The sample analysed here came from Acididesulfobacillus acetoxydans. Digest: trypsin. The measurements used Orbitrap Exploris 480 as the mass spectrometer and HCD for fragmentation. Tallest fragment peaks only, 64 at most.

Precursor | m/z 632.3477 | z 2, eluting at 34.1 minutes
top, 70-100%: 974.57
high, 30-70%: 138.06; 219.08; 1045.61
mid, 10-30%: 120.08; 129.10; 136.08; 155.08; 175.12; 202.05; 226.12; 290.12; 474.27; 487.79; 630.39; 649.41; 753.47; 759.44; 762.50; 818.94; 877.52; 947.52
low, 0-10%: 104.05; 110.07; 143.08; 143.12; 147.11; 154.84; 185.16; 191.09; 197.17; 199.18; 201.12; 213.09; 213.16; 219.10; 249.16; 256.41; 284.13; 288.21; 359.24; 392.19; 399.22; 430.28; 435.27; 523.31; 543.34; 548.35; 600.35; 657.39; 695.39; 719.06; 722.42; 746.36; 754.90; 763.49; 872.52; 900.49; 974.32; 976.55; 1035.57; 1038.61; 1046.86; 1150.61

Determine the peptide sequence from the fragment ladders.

Precursor at m/z 632.3477 and 2+, hence neutral mass 1262.681 Da.

y ladder (C-terminus first), start = water + proton (19.018):
y1 175.12: +156.10 = R
y2 288.21: +113.09 = L/I
y3 435.27: +147.06 = F
y4 548.35: +113.08 = L/I
y5 649.41: +101.06 = T
y6 762.50: +113.09 = L/I
y7 877.52: +115.02 = D
y8 974.57: +97.05 = P
y9 1045.61: +71.04 = A
From the last y ion to the intact peptide (MH+): 218.08 = a gap (could be A + M(+15.99), or M + S, in either order)

With a proton (1.007) as the starting point, the b ladder from the N-terminus reads:
b2 219.08: +218.07 = a gap (could be A + M(+15.99), or M + S, in either order)
b3 290.12: +71.04 = A

Putting the steps together: <218.07>APDLTLFLR. This is not a full sequence. Leu and Ile weigh the same, so both are written L.

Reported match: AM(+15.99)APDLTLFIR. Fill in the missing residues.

AM(+15.99) accounts for the 218.07 gap (calc. 218.073).
Calculated mass 1262.669 Da; observed 1262.681 Da.

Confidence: confident
Peak annotations: Imm-M at 104.05; Imm-F at 120.08; b2-CH4SO+ at 155.08; y1+ at 175.12; a2+ at 191.09; PD internal at 213.09; b2+ at 219.08; b3-CH4SO+ at 226.12; APD internal at 284.13; y2+ at 288.21; b3+ at 290.12; y3+ at 435.27; y8++ at 487.79; y9++ at 523.31; y4+ at 548.35; prec-CH4SO++ at 600.35; y5+ at 649.41; y6+ at 762.50; y7+ at 877.52; y8+ at 974.57; y9+ at 1045.61
Further peaks fit a co-eluting peptide: LDYLESLALAR (2+, m/z 632.36): y3+ at 359.24; b3+ at 392.19; y4+ at 430.28; y6+ at 630.39; y7+ at 759.44; y8+ at 872.52; y10+ at 1150.61